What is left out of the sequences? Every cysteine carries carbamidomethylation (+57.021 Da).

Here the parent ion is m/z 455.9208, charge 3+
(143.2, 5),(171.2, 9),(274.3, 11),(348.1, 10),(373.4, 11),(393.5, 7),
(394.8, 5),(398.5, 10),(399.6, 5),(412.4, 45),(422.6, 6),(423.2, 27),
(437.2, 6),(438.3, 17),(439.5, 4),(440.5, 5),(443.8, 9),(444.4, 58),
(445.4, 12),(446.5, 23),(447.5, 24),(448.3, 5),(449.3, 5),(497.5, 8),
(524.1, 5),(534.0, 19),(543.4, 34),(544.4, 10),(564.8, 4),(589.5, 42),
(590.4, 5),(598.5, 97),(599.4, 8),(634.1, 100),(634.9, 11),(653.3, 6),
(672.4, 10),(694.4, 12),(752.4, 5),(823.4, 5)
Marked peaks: 274.3: y2 +VR | 373.4: y3 +V | 444.4: y4 +A | 543.4: y5 +V | 672.4: y6 +E | 534.0: y9++ +KEH | 598.5: y10++ +E | 634.1: y11++ +A | 423.2: y11+++ | 171.2: b2 +VA | 694.4: b6 | 348.1: b6++ | 823.4: b7 +E | 412.4: b7++ | 497.5: b9++ +VA | 589.5: y10-H2O++ | 143.2: a2 | 445.4: y4 13C | 544.4: y5 13C
Best hit: VAEKEHEVAVVR [very strong]
Formula: C59H100N18O19
Calculated mass: 1364.7412 Da
Precursor error: -0.5 ppm
Intensity explained: 75%
Backbone bonds with an ion: 8 of 11
Measured neutral mass: 1364.741 Da

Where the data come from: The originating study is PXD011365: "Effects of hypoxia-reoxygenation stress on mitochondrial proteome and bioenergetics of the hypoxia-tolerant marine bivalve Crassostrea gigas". Derived from Magallana gigas. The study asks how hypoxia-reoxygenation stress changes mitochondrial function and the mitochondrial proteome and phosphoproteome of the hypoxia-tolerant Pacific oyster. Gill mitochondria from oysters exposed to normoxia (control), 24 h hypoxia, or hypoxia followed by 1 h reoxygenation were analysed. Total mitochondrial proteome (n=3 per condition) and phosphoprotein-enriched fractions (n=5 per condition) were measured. Experimental condition: material: gill mitochondria; extract: phosphoprotein-enriched mitochondrial proteins. Digested with trypsin. Fragmentation type: CID. Fragment masses are of low resolution, good to about 0.5 m/z.